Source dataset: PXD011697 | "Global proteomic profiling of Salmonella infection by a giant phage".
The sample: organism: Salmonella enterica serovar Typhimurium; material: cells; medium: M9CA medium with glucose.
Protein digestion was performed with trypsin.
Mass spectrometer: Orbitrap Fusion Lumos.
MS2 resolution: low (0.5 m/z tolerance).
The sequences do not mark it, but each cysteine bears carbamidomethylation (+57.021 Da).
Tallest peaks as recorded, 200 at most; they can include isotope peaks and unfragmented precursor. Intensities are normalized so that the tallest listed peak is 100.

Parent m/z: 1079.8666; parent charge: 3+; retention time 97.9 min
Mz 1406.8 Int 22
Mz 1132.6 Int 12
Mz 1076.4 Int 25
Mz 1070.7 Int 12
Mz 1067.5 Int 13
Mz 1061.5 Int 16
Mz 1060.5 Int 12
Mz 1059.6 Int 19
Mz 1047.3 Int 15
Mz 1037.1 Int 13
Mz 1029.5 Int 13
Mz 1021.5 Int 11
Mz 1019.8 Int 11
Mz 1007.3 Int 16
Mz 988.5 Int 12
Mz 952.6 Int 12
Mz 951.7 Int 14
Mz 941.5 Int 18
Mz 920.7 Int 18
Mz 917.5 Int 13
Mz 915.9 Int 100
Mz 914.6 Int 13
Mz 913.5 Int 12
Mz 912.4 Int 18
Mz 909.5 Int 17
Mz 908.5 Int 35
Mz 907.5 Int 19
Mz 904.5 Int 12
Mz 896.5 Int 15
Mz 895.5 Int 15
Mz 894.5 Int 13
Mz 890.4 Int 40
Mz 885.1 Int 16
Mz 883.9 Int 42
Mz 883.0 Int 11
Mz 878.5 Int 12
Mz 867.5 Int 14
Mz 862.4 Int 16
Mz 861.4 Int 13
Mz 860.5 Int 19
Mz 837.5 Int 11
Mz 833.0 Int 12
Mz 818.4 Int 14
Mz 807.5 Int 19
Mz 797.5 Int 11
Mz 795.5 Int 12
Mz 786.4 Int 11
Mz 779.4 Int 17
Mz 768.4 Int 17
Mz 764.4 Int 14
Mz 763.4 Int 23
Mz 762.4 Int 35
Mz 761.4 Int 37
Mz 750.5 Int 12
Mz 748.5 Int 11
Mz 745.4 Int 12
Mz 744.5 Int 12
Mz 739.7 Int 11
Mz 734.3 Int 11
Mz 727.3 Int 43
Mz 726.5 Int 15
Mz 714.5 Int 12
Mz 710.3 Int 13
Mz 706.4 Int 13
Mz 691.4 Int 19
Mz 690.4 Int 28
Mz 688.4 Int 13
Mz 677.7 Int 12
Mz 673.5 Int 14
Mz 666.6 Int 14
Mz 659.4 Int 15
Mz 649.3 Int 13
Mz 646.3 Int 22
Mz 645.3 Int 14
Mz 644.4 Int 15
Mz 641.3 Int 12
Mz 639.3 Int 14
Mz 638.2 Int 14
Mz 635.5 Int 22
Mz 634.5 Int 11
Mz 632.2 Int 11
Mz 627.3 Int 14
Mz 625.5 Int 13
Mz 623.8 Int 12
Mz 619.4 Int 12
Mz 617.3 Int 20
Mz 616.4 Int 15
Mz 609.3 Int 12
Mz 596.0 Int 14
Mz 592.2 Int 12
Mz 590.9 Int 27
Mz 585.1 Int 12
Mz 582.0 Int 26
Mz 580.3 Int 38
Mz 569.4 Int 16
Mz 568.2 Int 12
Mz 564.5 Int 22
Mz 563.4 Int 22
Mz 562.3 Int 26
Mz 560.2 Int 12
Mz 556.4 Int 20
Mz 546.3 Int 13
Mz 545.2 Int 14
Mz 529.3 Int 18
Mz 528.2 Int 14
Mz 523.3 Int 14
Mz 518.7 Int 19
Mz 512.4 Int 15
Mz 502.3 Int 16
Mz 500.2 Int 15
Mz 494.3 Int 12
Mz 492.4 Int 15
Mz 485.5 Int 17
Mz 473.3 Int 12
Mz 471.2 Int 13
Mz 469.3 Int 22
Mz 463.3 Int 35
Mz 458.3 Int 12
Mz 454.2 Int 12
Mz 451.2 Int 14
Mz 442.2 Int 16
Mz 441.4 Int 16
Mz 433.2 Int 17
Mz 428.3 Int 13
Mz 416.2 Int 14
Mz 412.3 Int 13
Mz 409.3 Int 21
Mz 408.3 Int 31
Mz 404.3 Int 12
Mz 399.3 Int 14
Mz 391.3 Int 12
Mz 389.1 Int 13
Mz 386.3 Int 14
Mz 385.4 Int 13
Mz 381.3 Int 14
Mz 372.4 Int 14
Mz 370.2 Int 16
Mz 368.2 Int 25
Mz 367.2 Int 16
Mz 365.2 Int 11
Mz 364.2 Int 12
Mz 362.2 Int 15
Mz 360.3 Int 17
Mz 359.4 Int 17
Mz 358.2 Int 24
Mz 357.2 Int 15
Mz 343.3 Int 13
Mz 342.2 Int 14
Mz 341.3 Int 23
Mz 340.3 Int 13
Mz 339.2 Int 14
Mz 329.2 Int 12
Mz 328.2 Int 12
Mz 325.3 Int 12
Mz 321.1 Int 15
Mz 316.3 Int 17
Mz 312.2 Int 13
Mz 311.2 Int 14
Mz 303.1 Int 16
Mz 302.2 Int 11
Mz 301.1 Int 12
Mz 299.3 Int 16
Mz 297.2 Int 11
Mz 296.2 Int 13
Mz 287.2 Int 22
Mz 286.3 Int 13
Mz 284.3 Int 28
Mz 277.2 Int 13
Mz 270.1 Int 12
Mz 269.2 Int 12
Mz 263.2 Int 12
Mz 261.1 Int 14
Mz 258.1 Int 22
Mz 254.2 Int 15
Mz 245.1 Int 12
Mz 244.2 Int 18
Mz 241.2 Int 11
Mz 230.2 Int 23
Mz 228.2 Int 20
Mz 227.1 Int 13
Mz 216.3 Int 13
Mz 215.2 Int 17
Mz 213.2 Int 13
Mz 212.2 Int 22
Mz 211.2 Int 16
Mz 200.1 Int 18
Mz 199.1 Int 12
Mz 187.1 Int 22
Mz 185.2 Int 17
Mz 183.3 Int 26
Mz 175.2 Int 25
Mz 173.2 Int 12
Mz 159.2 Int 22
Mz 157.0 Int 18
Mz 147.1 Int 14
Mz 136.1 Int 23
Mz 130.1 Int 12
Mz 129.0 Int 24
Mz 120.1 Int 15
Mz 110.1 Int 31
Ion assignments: 147.1 (y1) | 321.1 (y3) | 408.3 (y4) | 523.3 (y5) | 580.3 (y6) | 727.3 (y7) | 890.4 (y8) | 867.5 (y15++) | 915.9 (y16++) | 157.0 (b2) | 258.1 (b3) | 386.3 (b5) | 659.4 (b8) | 1406.8 (b15) | 908.5 (b19++) | 562.3 (y6-H2O) | 368.2 (b5-H2O) | 641.3 (b8-H2O) | 230.2 (a3) | 110.1 (immonium H) | 120.1 (immonium F) | 136.1 (immonium Y) | 159.2 (immonium W)
Top candidate: VGTGATGDIATVHLLPPTLM[+15.9949]AQWYFGDSSSK as its M+1 isotope
Assignment confidence: very likely
Theoretical neutral mass: 3235.5860 Da
Explained intensity: 18%
Order not shown by the fragments: V1-G2, G4-A5, T6-D8, I9-L15, P17-L19, M20-W23